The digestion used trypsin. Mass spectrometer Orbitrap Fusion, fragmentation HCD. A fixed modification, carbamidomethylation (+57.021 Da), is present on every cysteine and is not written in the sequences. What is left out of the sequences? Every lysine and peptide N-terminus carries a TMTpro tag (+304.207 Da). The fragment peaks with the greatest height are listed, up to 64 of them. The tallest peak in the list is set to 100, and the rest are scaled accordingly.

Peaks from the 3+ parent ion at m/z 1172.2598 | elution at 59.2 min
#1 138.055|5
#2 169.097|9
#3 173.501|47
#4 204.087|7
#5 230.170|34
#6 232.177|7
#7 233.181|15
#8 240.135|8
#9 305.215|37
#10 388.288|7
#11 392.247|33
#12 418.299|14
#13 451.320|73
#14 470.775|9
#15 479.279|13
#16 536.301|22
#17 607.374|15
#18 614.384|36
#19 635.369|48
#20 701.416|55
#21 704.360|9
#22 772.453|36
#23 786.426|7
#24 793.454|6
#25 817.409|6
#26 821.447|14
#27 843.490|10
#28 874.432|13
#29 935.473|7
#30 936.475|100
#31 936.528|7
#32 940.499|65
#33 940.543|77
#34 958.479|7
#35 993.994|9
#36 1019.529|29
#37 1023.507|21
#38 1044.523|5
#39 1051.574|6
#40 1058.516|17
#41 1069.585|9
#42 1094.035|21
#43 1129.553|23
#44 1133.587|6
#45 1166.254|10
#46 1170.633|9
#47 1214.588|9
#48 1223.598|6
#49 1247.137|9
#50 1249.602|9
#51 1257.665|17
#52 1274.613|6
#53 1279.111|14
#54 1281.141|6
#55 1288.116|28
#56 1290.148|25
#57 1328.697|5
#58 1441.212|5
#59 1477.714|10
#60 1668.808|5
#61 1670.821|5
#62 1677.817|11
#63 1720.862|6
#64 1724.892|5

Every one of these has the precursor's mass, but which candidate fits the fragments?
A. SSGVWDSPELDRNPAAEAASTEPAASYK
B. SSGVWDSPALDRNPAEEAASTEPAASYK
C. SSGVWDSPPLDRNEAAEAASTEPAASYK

SSGVWDSPELDRNPAAEAASTEPAASYK, choice A.

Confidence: confident, 99%
Ions assigned:
internal PA	169.097
internal PAA	240.135
cleaved tag	305.215
b1+	392.247
y1+	451.320
y6++	470.775
b2+	479.279
b3+	536.301
a4+	607.374
y2+	614.384
b4+	635.369
y3+	701.416
y4+	772.453
a5+	793.454
b12++	817.409
b5+	821.447
y5+	843.490
b13++	874.432
b6+	936.475
y6+	940.543
b15++	958.479
b16++	993.994
y17++	1019.529
b7+	1023.507
y7-H2O+	1051.574
b17++	1058.516
y7+	1069.585
b18++	1094.035
b19++	1129.553
y19++	1133.587
prec-H2O+++	1166.254
y8+	1170.633
b21-H2O++	1214.588
b21++	1223.598
b9+	1249.602
y9+	1257.665
b22-H2O++	1279.111
y22-H2O++	1281.141
b22++	1288.116
y22++	1290.148
y10+	1328.697
b11+	1477.714